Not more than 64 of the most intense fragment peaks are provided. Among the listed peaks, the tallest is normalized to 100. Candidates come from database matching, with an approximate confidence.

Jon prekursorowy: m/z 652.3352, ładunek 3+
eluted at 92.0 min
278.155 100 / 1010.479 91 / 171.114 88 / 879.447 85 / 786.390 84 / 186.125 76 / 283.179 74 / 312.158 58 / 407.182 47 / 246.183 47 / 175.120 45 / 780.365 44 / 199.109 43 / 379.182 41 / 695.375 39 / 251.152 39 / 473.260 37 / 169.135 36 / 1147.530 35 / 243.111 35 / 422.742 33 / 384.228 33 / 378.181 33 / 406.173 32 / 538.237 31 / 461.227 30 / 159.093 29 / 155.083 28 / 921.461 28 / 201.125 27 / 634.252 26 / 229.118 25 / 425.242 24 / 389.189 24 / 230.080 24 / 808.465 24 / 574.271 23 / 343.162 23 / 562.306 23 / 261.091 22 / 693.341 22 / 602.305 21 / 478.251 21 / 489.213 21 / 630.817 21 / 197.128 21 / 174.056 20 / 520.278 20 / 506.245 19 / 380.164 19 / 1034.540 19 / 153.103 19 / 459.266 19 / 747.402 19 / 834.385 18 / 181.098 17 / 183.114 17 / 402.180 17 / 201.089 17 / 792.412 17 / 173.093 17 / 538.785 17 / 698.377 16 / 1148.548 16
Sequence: TPGKPVDLHMVEIMEMK [confident]
PTMs: none | Mass error: +5.7 ppm | Intensity explained: 49% | From protein: Chaperonin subunit 6a zeta (692796, Q2F6C3) | Organism: Bombyx mori | Stretches of unproven order: T1-P2, G3-K4, P5-D7, E12-I13, M14-E15, M16-K17
Matched peaks: 278.155 y2, 1010.479 y8, 171.114 a2, 879.447 y7, 786.390 y13^2, 283.179 int PGK, 312.158 int PVD, 780.365 y6, 199.109 b2, 695.375 b7, 473.260 b9^2, 1147.530 y9, 384.228 b4, 538.237 y4, 425.242 int PVDL, 389.189 y3-H2O, 808.465 b8, 574.271 y9^2, 562.306 int PVDLH, 693.341 int PVDLHM, 630.817 y10^2, 181.098 b2-H2O, 538.785 b10^2

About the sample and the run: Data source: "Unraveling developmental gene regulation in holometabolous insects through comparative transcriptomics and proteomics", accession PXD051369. The sample derives from Bombyx mori. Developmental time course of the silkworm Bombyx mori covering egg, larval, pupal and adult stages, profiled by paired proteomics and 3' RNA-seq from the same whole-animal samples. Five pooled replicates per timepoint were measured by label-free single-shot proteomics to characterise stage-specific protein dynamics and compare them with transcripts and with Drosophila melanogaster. Experimental condition: material: whole animal; time: egg, freshly laid (white); stage: egg. The peptides result from digestion with trypsin. Recorded with HCD fragmentation (instrument: Orbitrap Exploris 480).